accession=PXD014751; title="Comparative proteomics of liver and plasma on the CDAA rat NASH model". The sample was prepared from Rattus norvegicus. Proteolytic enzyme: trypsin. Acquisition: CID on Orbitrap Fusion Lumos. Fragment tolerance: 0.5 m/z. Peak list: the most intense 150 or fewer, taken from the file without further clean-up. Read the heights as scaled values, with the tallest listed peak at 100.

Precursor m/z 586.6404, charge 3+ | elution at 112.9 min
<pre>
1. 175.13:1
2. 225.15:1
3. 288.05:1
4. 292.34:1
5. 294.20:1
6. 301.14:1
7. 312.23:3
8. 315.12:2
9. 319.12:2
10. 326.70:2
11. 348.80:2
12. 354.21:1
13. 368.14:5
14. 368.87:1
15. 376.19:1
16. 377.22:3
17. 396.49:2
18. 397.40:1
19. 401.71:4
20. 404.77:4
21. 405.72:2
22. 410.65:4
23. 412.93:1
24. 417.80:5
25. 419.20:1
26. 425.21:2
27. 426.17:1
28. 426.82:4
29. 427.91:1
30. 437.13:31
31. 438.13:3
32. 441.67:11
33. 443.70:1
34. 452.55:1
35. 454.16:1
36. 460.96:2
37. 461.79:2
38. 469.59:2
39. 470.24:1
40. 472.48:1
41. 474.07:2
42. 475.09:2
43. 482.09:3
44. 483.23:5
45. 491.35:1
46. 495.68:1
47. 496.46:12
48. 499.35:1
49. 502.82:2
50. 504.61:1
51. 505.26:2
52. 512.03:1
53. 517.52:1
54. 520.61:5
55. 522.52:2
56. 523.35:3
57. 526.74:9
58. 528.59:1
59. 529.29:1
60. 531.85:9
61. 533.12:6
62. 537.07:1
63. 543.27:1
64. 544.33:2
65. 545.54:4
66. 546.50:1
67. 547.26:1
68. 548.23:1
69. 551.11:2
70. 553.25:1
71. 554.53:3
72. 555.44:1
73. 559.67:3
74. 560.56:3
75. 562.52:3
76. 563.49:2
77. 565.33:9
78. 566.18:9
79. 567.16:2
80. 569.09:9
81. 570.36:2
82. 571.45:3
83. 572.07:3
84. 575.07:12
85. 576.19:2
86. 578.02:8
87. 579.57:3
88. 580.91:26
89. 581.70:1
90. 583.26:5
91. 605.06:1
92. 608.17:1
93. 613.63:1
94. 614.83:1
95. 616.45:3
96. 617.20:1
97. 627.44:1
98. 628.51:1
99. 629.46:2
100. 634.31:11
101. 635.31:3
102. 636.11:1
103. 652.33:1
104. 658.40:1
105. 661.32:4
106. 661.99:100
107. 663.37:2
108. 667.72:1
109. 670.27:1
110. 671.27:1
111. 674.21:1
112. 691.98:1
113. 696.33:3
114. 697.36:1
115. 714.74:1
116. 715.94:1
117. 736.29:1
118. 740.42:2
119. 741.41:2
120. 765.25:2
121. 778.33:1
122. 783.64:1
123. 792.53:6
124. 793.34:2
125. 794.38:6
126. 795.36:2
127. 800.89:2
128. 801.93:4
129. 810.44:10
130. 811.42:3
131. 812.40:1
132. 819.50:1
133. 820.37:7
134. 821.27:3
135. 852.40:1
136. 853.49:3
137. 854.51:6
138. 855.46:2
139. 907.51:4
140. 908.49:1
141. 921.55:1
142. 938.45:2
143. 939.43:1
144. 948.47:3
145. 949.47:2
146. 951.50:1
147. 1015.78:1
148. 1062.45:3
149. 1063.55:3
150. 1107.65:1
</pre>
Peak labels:
- 312.23: y2
- 505.26: a3
- 531.85: b7^2
- 565.33: y5-H2O
- 580.91: p-H2O^3
- 583.26: y5
- 634.31: b4
- 635.31: b4 13C
- 696.33: y6
- 697.36: y6 13C
- 810.44: y7
- 811.42: y7 13C
- 820.37: b5
- 821.27: b5 13C
- 938.45: y8
- 939.43: y8 13C
- 948.47: b6
- 949.47: b6 13C
- 1062.45: b7
Sequences that fit:
  [+229.1629]-SSETWQNLGTLHR: almost certain
Mods: a TMT 6/10/11-plex tag on the N-terminus; Elemental formula: C73[13C]4H121N22[15N]O24; From protein: Putative protein-lysine deacylase ABHD14B (Abhd14b, Q6DGG1); Taxon: Rattus norvegicus; Measured neutral mass: 1756.899 Da; Cleavage: one end was not made by the enzyme; Order not shown by the fragments: S1-T4, G9-L11, H12-R13